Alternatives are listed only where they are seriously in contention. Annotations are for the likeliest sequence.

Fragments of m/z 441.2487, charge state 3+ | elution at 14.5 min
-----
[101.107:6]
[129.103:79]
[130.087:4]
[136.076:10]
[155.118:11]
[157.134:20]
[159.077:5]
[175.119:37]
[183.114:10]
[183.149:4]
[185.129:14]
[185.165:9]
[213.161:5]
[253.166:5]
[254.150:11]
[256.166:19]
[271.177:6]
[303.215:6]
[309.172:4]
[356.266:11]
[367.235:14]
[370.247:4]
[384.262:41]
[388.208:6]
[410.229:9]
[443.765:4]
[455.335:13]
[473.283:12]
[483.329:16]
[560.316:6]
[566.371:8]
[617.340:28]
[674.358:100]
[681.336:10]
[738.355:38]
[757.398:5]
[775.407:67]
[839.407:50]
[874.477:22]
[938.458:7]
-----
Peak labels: y1 at 175.12, y2 at 303.22, y6 at 681.34, y7 at 738.36, y8 at 839.41, b3 at 271.18, b4 at 384.26, b5 at 483.33, y4-CH4SO at 473.28, y5-CH4SO at 560.32, y6-CH4SO at 617.34, y7-CH4SO at 674.36, y8-CH4SO at 775.41, y9-CH4SO at 874.48, b2-NH3 at 183.11, b3-H2O at 253.17, b3-NH3 at 254.15, b4-NH3 at 367.24, b6-H2O at 566.37, a1 at 101.11, a4 at 356.27, a5 at 455.34, int(AAI) at 256.17
Interpretation: KAAIVTGGSSM(+15.99)KR
Probability correct: 99%
Runners-up: none
Mods: oxidation on M11 | Formula: C54H100N18O18S | Calculated monoisotopic mass: 1320.7184 Da | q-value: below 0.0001 | Order not fixed by the main ion series: K1-A3, G8-M11

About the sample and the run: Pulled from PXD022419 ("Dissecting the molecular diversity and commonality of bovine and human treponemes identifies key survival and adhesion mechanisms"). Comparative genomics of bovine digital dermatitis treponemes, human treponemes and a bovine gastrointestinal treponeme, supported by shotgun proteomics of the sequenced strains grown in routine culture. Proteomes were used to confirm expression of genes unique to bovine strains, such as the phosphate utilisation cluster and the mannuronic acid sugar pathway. Sample details: material: cell pellet. Enzyme: trypsin. For these measurements the instrument was Q Exactive.